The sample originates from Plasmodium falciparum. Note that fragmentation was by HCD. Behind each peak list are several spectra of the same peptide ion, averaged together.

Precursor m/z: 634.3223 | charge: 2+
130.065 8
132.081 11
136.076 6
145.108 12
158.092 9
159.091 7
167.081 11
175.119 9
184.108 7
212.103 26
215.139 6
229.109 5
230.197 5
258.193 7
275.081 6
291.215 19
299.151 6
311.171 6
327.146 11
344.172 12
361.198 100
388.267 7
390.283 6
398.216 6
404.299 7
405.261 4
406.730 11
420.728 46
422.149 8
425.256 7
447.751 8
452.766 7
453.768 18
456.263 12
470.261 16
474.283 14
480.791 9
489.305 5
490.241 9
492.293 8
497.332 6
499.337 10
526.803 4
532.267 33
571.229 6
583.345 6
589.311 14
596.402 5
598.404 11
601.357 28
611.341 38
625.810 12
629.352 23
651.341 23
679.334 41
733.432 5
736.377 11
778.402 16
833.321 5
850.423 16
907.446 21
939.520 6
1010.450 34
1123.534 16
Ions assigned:
145.108  whole tag
158.092  y1-NH3
159.091  immonium W
175.119  y1
230.197  a1
258.193  b1
344.172  y2-NH3
361.198  y2
422.149  int(C[Carbamidomethyl]NF)
490.241  y3
532.267  b3
589.311  y4
625.810  p-NH3^2+
651.341  a4
679.334  b4
736.377  y5
778.402  b5
850.423  y6
907.446  b6
1010.450  y7
Best match: [iTRAQ4plex]-LC[Carbamidomethyl]NFVEWR 99%
Elemental formula: C55[13C]3H86N15[15N]O14S
Bonds covered: 7 of 7